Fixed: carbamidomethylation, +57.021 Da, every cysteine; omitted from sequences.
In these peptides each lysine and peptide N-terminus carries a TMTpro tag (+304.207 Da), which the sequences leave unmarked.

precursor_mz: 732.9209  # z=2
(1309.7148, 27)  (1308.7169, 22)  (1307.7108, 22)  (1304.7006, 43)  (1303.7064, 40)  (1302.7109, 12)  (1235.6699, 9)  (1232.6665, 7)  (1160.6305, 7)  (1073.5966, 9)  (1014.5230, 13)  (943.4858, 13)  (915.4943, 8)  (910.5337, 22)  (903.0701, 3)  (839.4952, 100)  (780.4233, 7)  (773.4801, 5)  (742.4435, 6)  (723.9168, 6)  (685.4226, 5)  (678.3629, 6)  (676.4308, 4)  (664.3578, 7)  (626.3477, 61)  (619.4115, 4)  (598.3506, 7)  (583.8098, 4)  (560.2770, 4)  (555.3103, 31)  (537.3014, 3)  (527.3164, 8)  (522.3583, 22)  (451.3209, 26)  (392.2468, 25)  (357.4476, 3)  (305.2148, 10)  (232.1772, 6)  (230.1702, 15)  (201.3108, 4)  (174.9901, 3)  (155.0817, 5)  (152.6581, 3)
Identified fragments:
451.3209	y1 +K
522.3583	y2 +A
685.4226	y3 +Y
742.4435	y4 +G
839.4952	y5 +P
910.5337	y6 +A
1073.5966	y7 +Y
537.3014	y7^2
392.2468	b1 +S
555.3103	b2 +Y
626.3477	b3 +A
780.4233	b5 +PG
943.4858	b6 +Y
1014.5230	b7 +A
527.3164	a2
598.3506	a3
915.4943	a6
723.9168	p-18^2
155.0817	internal-PG
305.2148	cleaved tag
Leading candidate: SYAPGYAK (confidence 99%)
Calculated monoisotopic mass: 1463.8270 Da
Precursor mass error: +0.2 ppm
Explained intensity: 60%
Precursor neutral mass: 1463.827 Da
Stretches of unproven order: none

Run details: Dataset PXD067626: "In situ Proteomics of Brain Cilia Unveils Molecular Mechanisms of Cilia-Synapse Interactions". The material is from Mus musculus. Sample conditions: extract: streptavidin-enriched biotinylated proteins; fraction: fraction 7. Digestion enzyme: trypsin. Ions fragmented via HCD.